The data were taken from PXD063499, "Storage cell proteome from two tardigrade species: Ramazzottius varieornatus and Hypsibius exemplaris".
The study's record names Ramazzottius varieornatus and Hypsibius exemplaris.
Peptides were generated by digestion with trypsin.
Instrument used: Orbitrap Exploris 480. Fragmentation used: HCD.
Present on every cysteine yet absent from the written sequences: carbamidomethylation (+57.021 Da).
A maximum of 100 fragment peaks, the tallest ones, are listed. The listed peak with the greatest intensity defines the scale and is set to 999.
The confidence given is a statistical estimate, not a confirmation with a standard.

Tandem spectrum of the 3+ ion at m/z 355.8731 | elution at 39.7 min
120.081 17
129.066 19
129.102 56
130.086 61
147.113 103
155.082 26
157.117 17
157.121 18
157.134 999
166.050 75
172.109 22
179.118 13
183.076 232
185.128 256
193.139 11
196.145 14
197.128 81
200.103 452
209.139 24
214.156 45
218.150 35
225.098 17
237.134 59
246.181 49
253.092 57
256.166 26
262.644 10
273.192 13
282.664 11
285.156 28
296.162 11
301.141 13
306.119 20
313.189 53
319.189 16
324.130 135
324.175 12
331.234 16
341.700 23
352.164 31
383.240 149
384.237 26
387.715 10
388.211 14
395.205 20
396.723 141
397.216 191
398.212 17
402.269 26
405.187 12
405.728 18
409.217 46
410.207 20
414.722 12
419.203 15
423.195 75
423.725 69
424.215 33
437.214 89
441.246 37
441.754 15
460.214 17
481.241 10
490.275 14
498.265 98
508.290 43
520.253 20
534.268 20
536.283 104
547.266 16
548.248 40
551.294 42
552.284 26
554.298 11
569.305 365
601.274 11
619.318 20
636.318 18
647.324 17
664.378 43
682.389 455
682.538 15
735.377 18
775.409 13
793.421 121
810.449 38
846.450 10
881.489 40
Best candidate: ALAQIADHVK
Est. probability: 99%
PTMs: none
Formula: C47H80N14O14
Calculated mass: 1064.5978 Da
Neutral mass: 1064.597 Da
Residues the ladder does not order: A1-L2
Fragment ions:
y1-H2O	129.102
y1-NH3	130.086
y1	147.113
a2	157.134
AQ-CO internal	172.109
b2	185.128
AQ internal	200.103
HV-CO internal	209.139
DH-CO internal	225.098
HV internal	237.134
y2	246.181
DH internal	253.092
b3	256.166
y5²⁺	285.156
LAQ internal	313.189
ADH internal	324.130
y6²⁺	341.700
DHV internal	352.164
y3	383.240
y7-H2O²⁺	396.723
y7-NH3²⁺	397.216
y7²⁺	405.728
IADH internal	437.214
y8²⁺	441.246
y4-NH3	481.241
y4	498.265
y5-H2O	551.294
y5	569.305
y6-H2O	664.378
y6	682.389
y7-NH3	793.421
y7	810.449
y8	881.489